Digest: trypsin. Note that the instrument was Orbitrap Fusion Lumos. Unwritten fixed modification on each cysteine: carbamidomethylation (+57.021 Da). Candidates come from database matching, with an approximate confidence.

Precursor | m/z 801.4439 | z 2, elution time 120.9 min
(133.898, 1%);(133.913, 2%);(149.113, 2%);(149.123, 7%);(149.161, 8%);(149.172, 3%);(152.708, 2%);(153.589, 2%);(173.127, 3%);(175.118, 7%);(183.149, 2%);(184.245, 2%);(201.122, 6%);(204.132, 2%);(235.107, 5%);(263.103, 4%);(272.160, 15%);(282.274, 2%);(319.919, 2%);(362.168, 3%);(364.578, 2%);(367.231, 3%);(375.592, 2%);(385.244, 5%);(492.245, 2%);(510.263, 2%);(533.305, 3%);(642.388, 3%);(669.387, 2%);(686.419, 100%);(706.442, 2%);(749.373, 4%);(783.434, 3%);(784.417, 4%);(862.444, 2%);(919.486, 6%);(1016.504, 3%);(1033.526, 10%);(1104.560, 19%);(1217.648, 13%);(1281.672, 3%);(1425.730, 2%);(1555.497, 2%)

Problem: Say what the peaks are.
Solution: y1 175.118 | y5 533.305 | y7 749.373 | y9 919.486 | y10 1033.526 | y11 1104.560 | y12 1217.648 | b2 201.122 | b3 272.160 | b4 385.244 | y10-NH3 1016.504 | b4-H2O 367.231 | a2 173.127

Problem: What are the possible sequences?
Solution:
* SLALLANGLTDLSSAR (confident)

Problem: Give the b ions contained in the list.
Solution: b2, b3 and b4.

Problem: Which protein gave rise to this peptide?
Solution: Monocarboxylate transporter 3 (SLC16A8, O95907), residues 324 to 339.

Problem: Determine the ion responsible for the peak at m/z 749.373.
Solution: m/z 749.373 is assigned as y7, that is, the last 7 residues (TDLSSAR), charge 1+.

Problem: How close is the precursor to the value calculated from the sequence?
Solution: The mass error is -3.2 ppm, as the calculated m/z is 801.4465.